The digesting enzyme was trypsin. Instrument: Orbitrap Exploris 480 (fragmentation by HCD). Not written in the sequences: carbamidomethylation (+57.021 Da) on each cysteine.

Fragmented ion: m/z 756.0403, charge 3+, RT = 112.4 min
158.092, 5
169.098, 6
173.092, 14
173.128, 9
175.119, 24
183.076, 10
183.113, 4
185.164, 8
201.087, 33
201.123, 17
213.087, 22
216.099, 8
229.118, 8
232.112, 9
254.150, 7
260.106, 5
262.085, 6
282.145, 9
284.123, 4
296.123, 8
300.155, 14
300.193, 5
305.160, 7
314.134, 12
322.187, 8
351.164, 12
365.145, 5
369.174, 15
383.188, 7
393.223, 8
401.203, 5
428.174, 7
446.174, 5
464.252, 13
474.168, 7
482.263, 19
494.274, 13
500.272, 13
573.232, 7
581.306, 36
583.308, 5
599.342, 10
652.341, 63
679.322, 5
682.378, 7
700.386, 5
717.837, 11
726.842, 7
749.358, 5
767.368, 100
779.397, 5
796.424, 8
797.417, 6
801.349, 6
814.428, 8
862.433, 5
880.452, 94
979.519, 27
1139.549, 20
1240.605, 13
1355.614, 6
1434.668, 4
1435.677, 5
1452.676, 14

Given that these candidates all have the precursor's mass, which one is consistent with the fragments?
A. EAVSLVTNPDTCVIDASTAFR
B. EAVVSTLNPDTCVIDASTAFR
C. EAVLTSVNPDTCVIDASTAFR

EAVSLVTNPDTCVIDASTAFR, option A.

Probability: 0.99
Labelled peaks: 175.119 -> y1 | 322.187 -> y2 | 393.223 -> y3 | 494.274 -> y4 | 581.306 -> y5 | 652.341 -> y6 | 767.368 -> y7 | 880.452 -> y8 | 979.519 -> y9 | 1139.549 -> y10 | 1240.605 -> y11 | 1355.614 -> y12 | 1452.676 -> y13 | 726.842 -> y13^2 | 201.087 -> b2 | 300.155 -> b3 | 500.272 -> b5 | 599.342 -> b6 | 700.386 -> b7 | 814.428 -> b8 | 158.092 -> y1-17 | 305.160 -> y2-17 | 749.358 -> y7-18 | 862.433 -> y8-18 | 1434.668 -> y13-18 | 717.837 -> y13-18^2 | 183.076 -> b2-18 | 282.145 -> b3-18 | 369.174 -> b4-18 | 482.263 -> b5-18 | 682.378 -> b7-18 | 796.424 -> b8-18 | 173.092 -> a2 | 173.128 -> int(SL-28) | 183.113 -> int(SL-18) | 201.123 -> int(SL) | 213.087 -> int(PD) | 216.099 -> int(TN) | 229.118 -> int(ID) | 232.112 -> int(CV-28) | 260.106 -> int(CV) | 262.085 -> int(TC) | 296.123 -> int(PDT-18) | 300.193 -> int(VSL) | 314.134 -> int(PDT) | 428.174 -> int(TNPD) | 474.168 -> int(PDTC) | 573.232 -> int(PDTCV) | 1435.677 -> y13-18 13C